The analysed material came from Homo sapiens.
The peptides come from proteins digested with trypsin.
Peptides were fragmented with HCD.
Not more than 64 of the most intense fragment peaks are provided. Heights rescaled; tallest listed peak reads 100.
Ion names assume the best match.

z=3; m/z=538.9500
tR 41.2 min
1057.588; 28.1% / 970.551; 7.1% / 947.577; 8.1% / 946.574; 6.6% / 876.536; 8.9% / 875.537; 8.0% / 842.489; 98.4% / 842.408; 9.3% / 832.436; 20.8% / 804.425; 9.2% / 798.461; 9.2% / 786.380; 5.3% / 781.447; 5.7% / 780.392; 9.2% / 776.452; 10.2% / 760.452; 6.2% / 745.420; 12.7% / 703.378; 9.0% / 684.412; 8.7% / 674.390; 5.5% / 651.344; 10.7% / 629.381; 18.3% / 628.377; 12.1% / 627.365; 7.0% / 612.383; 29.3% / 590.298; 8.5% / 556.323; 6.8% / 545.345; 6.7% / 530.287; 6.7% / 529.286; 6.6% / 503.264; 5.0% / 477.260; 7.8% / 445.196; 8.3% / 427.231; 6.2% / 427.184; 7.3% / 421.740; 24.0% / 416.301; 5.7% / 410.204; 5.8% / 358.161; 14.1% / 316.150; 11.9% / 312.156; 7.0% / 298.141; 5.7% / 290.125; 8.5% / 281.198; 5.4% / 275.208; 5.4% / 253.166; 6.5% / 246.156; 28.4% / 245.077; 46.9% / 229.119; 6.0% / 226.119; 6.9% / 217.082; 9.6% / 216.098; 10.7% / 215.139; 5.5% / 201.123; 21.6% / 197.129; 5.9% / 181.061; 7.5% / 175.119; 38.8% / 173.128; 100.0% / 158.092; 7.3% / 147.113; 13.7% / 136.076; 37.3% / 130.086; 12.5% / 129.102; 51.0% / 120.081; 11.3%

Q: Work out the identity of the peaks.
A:
158.092	y1-NH3
173.128	a2
175.119	y1
201.123	b2
298.141	b3-H2O
316.150	b3
358.161	internal LDE
416.301	y3
421.740	y7 2+
427.184	b4-H2O
445.196	b4
477.260	y8-NH3 2+
529.286	y9 2+
545.345	y4
674.390	y5
745.420	y6
842.489	y7
970.551	y8

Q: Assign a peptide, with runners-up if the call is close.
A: SLDEISQPAQ[Deamidated]ELKR
Reliability: 0.99

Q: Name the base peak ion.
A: m/z 173.128 = a2; the first 2 residues (SL), charge 1+, minus CO.

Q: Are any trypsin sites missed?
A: The number of missed sites is 1: after K13.

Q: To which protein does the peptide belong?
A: Collagen alpha-3(VI) chain (COL6A3, P12111), residues 561 to 574.